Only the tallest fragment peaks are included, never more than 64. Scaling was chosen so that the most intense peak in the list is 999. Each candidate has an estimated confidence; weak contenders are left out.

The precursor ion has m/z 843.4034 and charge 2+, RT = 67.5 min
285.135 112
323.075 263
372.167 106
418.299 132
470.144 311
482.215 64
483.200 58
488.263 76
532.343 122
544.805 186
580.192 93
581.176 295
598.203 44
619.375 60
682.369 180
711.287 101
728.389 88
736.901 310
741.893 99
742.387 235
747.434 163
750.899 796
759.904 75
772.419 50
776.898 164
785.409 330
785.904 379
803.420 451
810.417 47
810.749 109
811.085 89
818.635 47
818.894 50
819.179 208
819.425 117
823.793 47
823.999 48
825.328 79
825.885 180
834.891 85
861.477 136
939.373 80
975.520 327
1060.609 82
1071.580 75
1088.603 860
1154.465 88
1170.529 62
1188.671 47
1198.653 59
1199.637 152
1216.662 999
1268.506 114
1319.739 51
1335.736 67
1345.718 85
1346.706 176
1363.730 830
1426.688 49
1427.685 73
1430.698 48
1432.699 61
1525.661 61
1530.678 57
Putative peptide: [+304.2071]-LNSQNNIQFHS[+79.9663] (confidence 0.99)
Molecular formula: C63[13C]7H110N19[15N]2O25P
Mass error: +1.6 ppm
Backbone bonds with an ion: 10 of 10
Protein: Cyclin-dependent kinase 2 homolog (PF3D7_0417800, Q8I1Q9)
Position in protein: 689-699
Annotation: internal FH 285.14, y2 323.08, y3-H3PO4 372.17, b1 418.30, y3 470.14, b2 532.34, y4-H2O 580.19, y4-NH3 581.18, y4 598.20, b3 619.38, y5 711.29, b10-H2O 2+ 741.89, b10-NH3 2+ 742.39, b4 747.43, b10 2+ 750.90, y6 825.33, precursor-NH3 2+ 834.89, b5 861.48, y7 939.37, b6 975.52, a7 1060.61, b7-NH3 1071.58, b7 1088.60, y9 1154.47, y10-H3PO4 1170.53, a8 1188.67, b8-H2O 1198.65, b8-NH3 1199.64, b8 1216.66, y10 1268.51, a9 1335.74, b9-H2O 1345.72, b9-NH3 1346.71, b9 1363.73

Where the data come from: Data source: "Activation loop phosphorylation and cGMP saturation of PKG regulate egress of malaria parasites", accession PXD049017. Species of origin: Plasmodium falciparum 3D7. Recorded for this sample: strain: 3D7; material: schizonts; treatment: compound 2 for 2 h then washout for 15 min; extract: phosphopeptides (SMOAC TiO2 and Fe-NTA), high pH reversed-phase fraction; tmt mix: PKG-GFP control, pkg T695A and pkg T695E lines (rapamycin treated), 3 biological x 2 technical replicates; fraction: 4. Cleaved with trypsin. The mass spectrometer used was Orbitrap Eclipse, with CID as the fragmentation method.